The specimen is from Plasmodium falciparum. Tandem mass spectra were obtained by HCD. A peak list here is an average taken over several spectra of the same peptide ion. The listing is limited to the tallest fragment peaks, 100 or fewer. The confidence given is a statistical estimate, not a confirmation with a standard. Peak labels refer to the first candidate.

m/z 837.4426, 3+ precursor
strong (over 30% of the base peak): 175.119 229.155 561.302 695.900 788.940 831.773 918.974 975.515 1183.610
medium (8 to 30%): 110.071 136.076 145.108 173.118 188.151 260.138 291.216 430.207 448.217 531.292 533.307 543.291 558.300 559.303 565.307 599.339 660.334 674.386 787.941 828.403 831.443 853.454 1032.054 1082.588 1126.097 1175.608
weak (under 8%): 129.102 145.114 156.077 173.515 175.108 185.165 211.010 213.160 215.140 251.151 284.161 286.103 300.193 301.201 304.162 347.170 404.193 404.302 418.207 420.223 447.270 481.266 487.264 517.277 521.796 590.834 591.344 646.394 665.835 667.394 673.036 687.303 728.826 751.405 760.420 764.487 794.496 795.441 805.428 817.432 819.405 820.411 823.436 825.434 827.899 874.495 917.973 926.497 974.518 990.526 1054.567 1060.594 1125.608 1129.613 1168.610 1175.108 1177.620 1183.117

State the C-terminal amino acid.
Arginine [R].

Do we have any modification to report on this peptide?
Yes, it carries an iTRAQ 4-plex tag on the N-terminus, an iTRAQ 4-plex tag on K11 and an iTRAQ 4-plex tag on K12.

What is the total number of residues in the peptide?
Residue count: 18.

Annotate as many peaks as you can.
175.119 y1 +R
304.162 y2 +E
418.207 y3 +N
531.292 y4 +I
660.334 y5 +E
667.394 y8 2+ +K(itraq4)K(itraq4)E
695.900 y9 2+ +G
760.420 y10 2+ +E
788.940 y11 2+ +G
853.454 y12 2+ +E
918.974 y13 2+ +M
975.515 y14 2+ +I
1032.054 y15 2+ +L
1082.588 y16 2+ +T
1126.097 y17 2+ +S
260.138 b1 +(itraq4)-D
347.170 b2 +S
448.217 b3 +T
561.302 b4 +L
674.386 b5 +I
805.428 b6 +M
990.526 b14 2+
1168.610 b17 2+ +INE
430.207 b3-H2O
543.291 b4-H2O
420.223 a3
533.307 a4
646.394 a5
831.443 prec-H2O 3+
831.773 prec-NH3 3+
215.140 internal TL
487.264 internal LIME
145.108 whole tag

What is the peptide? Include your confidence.
  (itraq4)-DSTLIMEGEGK(itraq4)K(itraq4)EEINER: secure

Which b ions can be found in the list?
b1, b2, b3, b4, b5, b6, b14 and b17.

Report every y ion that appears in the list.
y1, y2, y3, y4, y5, y8, y9, y10, y11, y12, y13, y14, y15, y16 and y17.

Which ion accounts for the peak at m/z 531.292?
m/z 531.292 represents y4, namely the last 4 residues (INER), charge 1+.